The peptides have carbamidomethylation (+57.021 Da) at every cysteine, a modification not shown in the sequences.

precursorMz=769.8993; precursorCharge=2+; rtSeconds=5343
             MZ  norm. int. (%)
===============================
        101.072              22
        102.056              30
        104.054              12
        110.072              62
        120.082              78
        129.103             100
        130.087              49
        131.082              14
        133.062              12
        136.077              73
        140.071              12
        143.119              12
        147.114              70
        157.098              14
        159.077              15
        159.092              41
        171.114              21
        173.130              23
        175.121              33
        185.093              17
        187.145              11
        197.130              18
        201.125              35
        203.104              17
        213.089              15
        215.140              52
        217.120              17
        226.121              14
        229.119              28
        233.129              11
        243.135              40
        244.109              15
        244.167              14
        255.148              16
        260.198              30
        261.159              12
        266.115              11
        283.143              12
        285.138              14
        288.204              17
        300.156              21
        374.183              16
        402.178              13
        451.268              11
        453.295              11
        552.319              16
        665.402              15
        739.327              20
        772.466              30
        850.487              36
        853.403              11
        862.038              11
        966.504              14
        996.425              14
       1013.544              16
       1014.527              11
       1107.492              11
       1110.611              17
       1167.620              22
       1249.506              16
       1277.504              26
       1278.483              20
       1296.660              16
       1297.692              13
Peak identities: y1 +R at 175.121, y2 +I at 288.204, y3 +Y at 451.268, y4 +T at 552.319, y5 +L at 665.402, y7 +GQ at 850.487, y8 +Y at 1013.544, y9 +P at 1110.611, y10 +G at 1167.620, y11 +E at 1296.660, b2 +LE at 243.135, a2 at 215.140, immonium Q at 101.072, immonium E at 102.056, immonium Y at 136.077
Peptide call: LEEGPYGQLTYIR 0.99
Modifications: none; Chemical formula: C70H107N17O22; Precursor mass error: +4.1 ppm; Cleavages seen: 10 of 12; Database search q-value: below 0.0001; Neutral mass: 1537.784 Da

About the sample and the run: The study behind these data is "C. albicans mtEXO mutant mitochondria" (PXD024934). Taxonomy: Candida albicans. Proteolysis was carried out with trypsin. Data were collected with HCD fragmentation on LTQ Orbitrap Elite.